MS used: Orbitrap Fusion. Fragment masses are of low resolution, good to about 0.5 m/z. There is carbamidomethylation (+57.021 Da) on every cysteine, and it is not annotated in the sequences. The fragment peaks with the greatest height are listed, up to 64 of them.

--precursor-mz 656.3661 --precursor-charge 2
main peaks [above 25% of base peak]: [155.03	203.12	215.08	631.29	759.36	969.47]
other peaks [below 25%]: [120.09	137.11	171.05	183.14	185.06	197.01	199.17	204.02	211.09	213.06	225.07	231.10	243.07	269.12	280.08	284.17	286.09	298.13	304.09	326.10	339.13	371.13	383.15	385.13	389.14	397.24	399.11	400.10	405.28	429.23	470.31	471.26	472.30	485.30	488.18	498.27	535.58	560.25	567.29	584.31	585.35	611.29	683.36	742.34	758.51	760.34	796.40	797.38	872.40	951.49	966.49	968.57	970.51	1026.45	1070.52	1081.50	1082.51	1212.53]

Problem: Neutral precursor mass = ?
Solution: From (m/z − 1.00728) × 2 we get 1310.718 Da.

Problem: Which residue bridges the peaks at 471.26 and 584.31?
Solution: The gap amounts to 113.05; the matching residue is leucine or isoleucine (L/I) at residue mass 113.08.

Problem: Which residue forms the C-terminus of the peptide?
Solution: Lysine [K].

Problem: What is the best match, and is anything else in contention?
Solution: VMDGLLVIAMNK[+8.0142] 99%

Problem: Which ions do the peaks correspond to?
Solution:
137.11: y1-H2O
155.03: y1
203.12: a2
213.06: b2-H2O
231.10: b2
269.12: y2
383.15: y3-NH3
385.13: b4-H2O
400.10: y3
471.26: y4
472.30: y4 13C
488.18: a5
498.27: b5-H2O
567.29: y5-NH3
584.31: y5
585.35: y5 13C
611.29: b6-H2O
683.36: y6
796.40: y7
797.38: y7 13C
966.49: y9
1026.45: b10-NH3
1081.50: y10
1082.51: y10 13C
1212.53: y11

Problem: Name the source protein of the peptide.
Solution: Exosome complex component RRP45 (EXOSC9, Q06265), residues 216 to 227.

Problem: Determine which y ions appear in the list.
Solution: y1, y2, y3, y4, y5, y6, y7, y9, y10 and y11.